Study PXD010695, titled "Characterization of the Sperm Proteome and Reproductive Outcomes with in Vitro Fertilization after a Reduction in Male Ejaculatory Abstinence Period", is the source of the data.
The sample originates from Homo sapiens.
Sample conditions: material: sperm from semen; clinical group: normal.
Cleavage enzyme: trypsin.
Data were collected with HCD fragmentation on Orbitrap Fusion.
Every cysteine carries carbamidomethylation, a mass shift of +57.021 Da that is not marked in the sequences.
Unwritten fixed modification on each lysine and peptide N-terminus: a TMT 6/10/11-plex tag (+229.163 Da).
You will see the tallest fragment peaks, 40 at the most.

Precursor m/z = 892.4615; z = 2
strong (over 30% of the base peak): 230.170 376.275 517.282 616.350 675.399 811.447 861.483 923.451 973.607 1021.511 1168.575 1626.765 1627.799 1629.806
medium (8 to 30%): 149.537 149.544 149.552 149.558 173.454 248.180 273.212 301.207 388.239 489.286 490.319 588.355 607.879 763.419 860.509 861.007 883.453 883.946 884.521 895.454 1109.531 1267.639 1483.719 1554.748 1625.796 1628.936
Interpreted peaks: tag ion = 230.170 | b3 = 517.282 | y4 = 675.399 | b4 = 616.350 | y7 = 1168.575 | y1 = 376.275 | y6 = 1021.511 | b6 = 923.451 | y5 = 861.483 | b5 = 763.419 | b1 = 301.207 | prec-NH3(2+) = 883.946 | y2 = 490.319 | y8 = 1267.639 | y10 = 1483.719 | a6 = 895.454 | b2 = 388.239 | b7 = 1109.531 | a1 = 273.212 | a3 = 489.286 | a4 = 588.355 | prec-H2O(2+) = 883.453
Peptide: ASEVFCWGQNK
P(correct): 99%
Mods: only the fixed ones; Molecular formula: C74[13C]8H124N18[15N]2O22S; Precursor error: -2.5 ppm; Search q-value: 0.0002; From protein: Probable E3 ubiquitin-protein ligase HERC4 (HERC4, Q5GLZ8); Location: 155-165; Species: Homo sapiens